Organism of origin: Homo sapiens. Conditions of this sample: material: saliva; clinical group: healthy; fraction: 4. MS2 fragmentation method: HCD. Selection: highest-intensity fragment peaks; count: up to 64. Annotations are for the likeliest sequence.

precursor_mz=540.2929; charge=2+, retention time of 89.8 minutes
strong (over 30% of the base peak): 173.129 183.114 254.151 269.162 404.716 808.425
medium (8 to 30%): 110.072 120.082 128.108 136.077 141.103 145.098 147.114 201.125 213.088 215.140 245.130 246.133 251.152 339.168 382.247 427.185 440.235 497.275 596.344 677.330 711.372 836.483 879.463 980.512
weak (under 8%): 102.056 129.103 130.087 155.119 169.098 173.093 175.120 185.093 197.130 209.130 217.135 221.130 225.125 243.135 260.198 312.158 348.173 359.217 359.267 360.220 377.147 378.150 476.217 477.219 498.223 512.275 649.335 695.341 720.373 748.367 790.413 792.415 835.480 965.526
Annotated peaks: [(269.162, "y2"), (382.247, "y3"), (497.275, "y4"), (596.344, "y5"), (711.372, "y6"), (808.425, "y7"), (404.716, "y7^2"), (879.463, "y8"), (440.235, "y8^2"), (980.512, "y9"), (201.125, "b2"), (251.152, "y2-18"), (790.413, "y7-18"), (183.114, "b2-18"), (254.151, "b3-18"), (173.129, "a2"), (141.103, "internal-AP-28"), (145.098, "internal-TA-28"), (169.098, "internal-AP"), (173.093, "internal-TA"), (185.093, "internal-PD-28"), (213.088, "internal-PD"), (312.158, "internal-PDV"), (427.185, "internal-PDVD"), (677.330, "internal-PDVDLH"), (110.072, "immonium H")]
Best hit: VTAPDVDLHL (0.99)
Mods: none
Formula: C48H78N12O16
Theoretical neutral mass: 1078.5659 Da
Precursor error: +5.0 ppm
Matched intensity: 70%
Bonds covered: 8 of 9
From protein: Neuroblast differentiation-associated protein AHNAK (AHNAK, Q09666)
Taxon: Homo sapiens
Neutral mass: 1078.571 Da
Residues whose order the peaks leave open: H9-L10